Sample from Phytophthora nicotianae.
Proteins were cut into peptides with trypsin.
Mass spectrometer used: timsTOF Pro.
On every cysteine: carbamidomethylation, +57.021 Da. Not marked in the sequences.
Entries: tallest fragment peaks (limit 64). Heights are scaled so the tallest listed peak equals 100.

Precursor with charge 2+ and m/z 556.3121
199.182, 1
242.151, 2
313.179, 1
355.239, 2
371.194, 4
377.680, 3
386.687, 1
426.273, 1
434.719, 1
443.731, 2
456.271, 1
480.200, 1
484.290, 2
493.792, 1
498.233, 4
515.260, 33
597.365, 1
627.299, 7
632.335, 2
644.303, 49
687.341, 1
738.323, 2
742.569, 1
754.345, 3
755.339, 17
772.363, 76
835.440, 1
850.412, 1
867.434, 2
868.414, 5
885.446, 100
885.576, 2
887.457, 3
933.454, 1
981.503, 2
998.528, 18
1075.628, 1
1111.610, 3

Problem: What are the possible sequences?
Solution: ILLQEPNER, 99%

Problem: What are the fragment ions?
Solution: [(515.260, "y4"), (644.303, "y5"), (772.363, "y6"), (386.687, "y6^2"), (885.446, "y7"), (998.528, "y8"), (597.365, "b5"), (498.233, "y4-NH3"), (754.345, "y6-H2O"), (755.339, "y6-NH3"), (377.680, "y6-H2O^2"), (867.434, "y7-H2O"), (868.414, "y7-NH3"), (434.719, "y7-NH3^2"), (981.503, "y8-NH3"), (199.182, "a2"), (1111.610, "prec"), (242.151, "int LQ"), (355.239, "int LLQ"), (371.194, "int LQE")]

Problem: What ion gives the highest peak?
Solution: The signal at m/z 885.446 corresponds to y7, namely the last 7 residues (LQEPNER), charge 1+.